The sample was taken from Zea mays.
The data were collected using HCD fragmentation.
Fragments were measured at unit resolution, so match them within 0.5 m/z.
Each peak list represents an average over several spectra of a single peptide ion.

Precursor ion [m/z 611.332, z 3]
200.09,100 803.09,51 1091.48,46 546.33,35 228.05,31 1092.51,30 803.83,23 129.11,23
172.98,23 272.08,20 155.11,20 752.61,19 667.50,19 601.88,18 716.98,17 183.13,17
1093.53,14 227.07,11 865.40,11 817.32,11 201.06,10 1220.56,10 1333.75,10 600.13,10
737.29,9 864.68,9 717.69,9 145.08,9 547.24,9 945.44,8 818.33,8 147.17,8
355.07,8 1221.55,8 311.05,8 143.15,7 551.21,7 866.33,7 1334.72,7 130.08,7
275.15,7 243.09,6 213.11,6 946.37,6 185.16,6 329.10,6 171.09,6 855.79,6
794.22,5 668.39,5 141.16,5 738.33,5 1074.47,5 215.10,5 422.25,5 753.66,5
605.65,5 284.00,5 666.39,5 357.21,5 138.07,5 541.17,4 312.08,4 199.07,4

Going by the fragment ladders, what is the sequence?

The precursor's neutral mass is 1830.974 Da, given m/z 611.332 and charge 3+.

y fragments, read from the C-terminus, starting with one water and one proton (19.018):
y1 147.17: +128.15 = K/Q
y2 275.15: +127.98 = K/Q
y3 422.25: +147.10 = F
y4 551.21: +128.96 = E
y5 666.39: +115.18 = D
y6 737.29: +70.90 = A
y7 865.40: +128.11 = K/Q
y9 1091.48: +226.08 = a gap, perhaps E + P, or L/I + L/I
y10 1220.56: +129.08 = E
y11 1333.75: +113.19 = L/I
Final y -> MH+: 498.23 = residues not identified by this step

With a proton (1.007) as the starting point, the b ladder from the N-terminus reads:
b2 228.05: +227.04 = a gap, perhaps A + R, or K/Q + V, or L/I + N
b3 329.10: +101.05 = T

The complement of y 1333.75 lies 170.14 from b 329.10: a gap, perhaps A + V, or G + L/I

Reading, N- to C-terminus: <227.04>T<170.14>LE<226.08>(K/Q)ADEF(K/Q)(K/Q) (unresolved stretches are given as masses). I and L are not distinguished.

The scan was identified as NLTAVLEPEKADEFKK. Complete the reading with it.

NL weighs 227.127, for the gap of 227.04.
AV weighs 170.106, for the gap of 170.14.
PE weighs 226.095, for the gap of 226.08.
Calculated mass 1830.973 Da; observed 1830.974 Da.

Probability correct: 99%
Assigned peaks: 200.09 a2; 803.09 y14 2+; 1091.48 y9; 546.33 y9 2+; 228.05 b2; 1092.51 y9 iso1; 129.11 y1-H2O or y2-H2O 2+; 752.61 y13 2+; 667.50 y11 2+; 601.88 y10-H2O 2+; 716.98 y12 2+; 865.40 y7; 1220.56 y10; 1333.75 y11; 737.29 y6; 147.17 y1; 1221.55 y10 iso1; 311.05 b3-H2O; 551.21 y4; 866.33 y7 iso1; 1334.72 y11 iso1; 275.15 y2; 329.10 b3; 738.33 y6 iso1; 1074.47 y9-NH3; 422.25 y3; 666.39 y5; 138.07 y2 2+